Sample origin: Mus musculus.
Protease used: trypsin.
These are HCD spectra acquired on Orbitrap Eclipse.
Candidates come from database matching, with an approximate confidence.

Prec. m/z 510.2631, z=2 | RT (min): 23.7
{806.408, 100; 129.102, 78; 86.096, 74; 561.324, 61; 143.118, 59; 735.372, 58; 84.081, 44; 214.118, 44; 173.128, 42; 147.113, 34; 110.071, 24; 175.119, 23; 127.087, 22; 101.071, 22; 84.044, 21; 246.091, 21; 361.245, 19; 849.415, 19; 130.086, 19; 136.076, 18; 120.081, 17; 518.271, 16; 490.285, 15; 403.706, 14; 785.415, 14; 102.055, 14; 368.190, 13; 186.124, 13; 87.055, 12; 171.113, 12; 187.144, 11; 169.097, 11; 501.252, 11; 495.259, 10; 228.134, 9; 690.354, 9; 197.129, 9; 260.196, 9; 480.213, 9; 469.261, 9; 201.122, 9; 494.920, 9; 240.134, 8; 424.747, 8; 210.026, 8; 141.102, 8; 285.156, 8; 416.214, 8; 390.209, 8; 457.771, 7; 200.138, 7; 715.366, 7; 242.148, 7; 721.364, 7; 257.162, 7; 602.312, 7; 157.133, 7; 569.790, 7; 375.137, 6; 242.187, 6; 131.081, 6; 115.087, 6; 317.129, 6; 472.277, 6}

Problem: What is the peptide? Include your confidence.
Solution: GIGALQGEM[+15.9949]K [99%]

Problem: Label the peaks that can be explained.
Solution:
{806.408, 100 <?>; 129.102, 78 <y1-H2O>; 86.096, 74 <imm(L/I)>; 561.324, 61 <?>; 143.118, 59 <a2>; 735.372, 58 <?>; 84.081, 44 <imm(K-NH3)>; 214.118, 44 <?>; 173.128, 42 <?>; 147.113, 34 <y1>; 110.071, 24 <?>; 175.119, 23 <?>; 127.087, 22 <?>; 101.071, 22 <imm(Q)>; 84.044, 21 <imm(E-H2O)>; 246.091, 21 <?>; 361.245, 19 <?>; 849.415, 19 <y8>; 130.086, 19 <y1-NH3>; 136.076, 18 <?>; 120.081, 17 <?>; 518.271, 16 <?>; 490.285, 15 <?>; 403.706, 14 <?>; 785.415, 14 <y8-CH4SO>; 102.055, 14 <imm(E)>; 368.190, 13 <?>; 186.124, 13 <?>; 87.055, 12 <?>; 171.113, 12 <b2>; 187.144, 11 <?>; 169.097, 11 <?>; 501.252, 11 <prec-H2O++>; 495.259, 10 <?>; 228.134, 9 <b3>; 690.354, 9 <?>; 197.129, 9 <?>; 260.196, 9 <?>; 480.213, 9 <y4>; 469.261, 9 <?>; 201.122, 9 <?>; 494.920, 9 <?>; 240.134, 8 <?>; 424.747, 8 <?>; 210.026, 8 <?>; 141.102, 8 <?>; 285.156, 8 <?>; 416.214, 8 <y4-CH4SO>; 390.209, 8 <?>; 457.771, 7 <?>; 200.138, 7 <a3>; 715.366, 7 <?>; 242.148, 7 <int. IGA>; 721.364, 7 <?>; 257.162, 7 <?>; 602.312, 7 <?>; 157.133, 7 <?>; 569.790, 7 <?>; 375.137, 6 <?>; 242.187, 6 <?>; 131.081, 6 <?>; 115.087, 6 <?>; 317.129, 6 <?>; 472.277, 6 <?>}

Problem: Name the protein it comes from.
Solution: Conserved oligomeric Golgi complex subunit 1 (Cog1, Q9Z160), residues 306 to 315 (other genes whose proteins hold it: 1).

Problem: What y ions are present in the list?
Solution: y1, y4 and y8.

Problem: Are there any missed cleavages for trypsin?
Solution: Missed sites: 0.